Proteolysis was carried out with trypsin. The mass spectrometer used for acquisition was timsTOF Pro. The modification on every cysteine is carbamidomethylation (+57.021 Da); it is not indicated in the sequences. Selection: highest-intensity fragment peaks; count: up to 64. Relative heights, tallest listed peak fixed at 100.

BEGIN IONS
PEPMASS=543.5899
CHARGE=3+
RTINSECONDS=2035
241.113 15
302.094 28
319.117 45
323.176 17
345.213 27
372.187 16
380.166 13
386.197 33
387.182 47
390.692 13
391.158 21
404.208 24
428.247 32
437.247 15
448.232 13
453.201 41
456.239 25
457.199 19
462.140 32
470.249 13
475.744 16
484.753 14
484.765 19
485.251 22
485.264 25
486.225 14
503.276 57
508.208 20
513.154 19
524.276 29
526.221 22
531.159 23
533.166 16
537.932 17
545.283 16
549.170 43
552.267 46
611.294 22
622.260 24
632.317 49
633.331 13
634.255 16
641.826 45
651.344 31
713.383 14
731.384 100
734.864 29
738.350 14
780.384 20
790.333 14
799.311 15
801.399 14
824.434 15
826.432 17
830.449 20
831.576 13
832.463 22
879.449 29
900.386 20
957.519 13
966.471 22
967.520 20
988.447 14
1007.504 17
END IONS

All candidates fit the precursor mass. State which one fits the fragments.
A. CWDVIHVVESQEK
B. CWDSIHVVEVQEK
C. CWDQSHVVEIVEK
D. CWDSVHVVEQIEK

B = CWDSIHVVEVQEK. Counting the matched b and y ions gives 4 for A, 10 for B, 3 for C and 4 for D.

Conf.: confident, 99%
Assigned peaks: {"731.384": "y6+", "503.276": "y4+", "632.317": "y5+", "387.182": "y3-NH3+", "319.117": "a2+", "641.826": "y11++", "549.170": "b4+", "453.201": "int DSIH", "386.197": "y3-H2O+", "462.140": "b3+", "734.864": "y12++", "485.264": "y4-H2O+", "456.239": "int VEVQ", "404.208": "y3+", "531.159": "b4-H2O+", "830.449": "y7+", "475.744": "y8-NH3++", "799.311": "b6+", "437.247": "int SIHV"}